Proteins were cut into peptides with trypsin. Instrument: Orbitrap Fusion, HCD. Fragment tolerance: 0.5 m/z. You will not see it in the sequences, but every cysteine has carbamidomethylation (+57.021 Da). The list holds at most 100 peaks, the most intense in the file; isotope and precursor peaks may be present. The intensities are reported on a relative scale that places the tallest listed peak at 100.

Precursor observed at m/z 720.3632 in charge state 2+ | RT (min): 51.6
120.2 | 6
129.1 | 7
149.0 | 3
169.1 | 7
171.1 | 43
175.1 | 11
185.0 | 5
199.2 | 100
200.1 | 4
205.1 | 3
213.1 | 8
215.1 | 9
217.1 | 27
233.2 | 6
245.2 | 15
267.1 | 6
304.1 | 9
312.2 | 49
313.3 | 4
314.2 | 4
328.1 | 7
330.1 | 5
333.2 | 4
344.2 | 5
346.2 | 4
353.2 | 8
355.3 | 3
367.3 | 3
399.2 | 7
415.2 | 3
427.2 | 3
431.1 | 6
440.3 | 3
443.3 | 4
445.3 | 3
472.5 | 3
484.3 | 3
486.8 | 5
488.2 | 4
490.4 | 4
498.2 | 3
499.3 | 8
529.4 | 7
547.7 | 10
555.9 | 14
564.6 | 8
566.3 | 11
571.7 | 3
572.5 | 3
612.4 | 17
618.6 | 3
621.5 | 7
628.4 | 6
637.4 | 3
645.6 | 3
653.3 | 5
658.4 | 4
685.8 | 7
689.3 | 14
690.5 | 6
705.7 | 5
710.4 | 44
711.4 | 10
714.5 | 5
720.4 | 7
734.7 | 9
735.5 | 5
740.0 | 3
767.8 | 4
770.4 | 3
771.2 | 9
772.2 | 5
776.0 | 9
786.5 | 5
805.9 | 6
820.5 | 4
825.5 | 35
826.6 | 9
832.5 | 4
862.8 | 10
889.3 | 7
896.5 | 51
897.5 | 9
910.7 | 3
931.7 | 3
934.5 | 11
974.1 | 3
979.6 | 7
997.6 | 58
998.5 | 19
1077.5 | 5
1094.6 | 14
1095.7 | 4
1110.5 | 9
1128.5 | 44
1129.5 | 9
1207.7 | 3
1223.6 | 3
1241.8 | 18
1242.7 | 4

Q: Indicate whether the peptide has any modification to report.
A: Negative.

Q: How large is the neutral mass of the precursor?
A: 1438.712 Da, the result of (m/z minus 1.00728) times 2.

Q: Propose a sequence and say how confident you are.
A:
  VVIMTADGSYVER | near certain

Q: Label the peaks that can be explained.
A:
199.2 → b2
997.6 → y9
896.5 → y8
312.2 → b3
1128.5 → y10
710.4 → y6
171.1 → a2
825.5 → y7
998.5 → y9 M+1
1241.8 → y11
612.4 → y11-H2O^2
555.9 → y10-H2O^2
175.1 → y1
566.3 → y4
304.1 → y2
1129.5 → y10 M+1
1110.5 → y10-H2O
897.5 → y8 M+1
826.6 → y7 M+1
499.3 → y9^2
653.3 → y5
1242.7 → y11 M+1
443.3 → b4
415.2 → a4
1223.6 → y11-H2O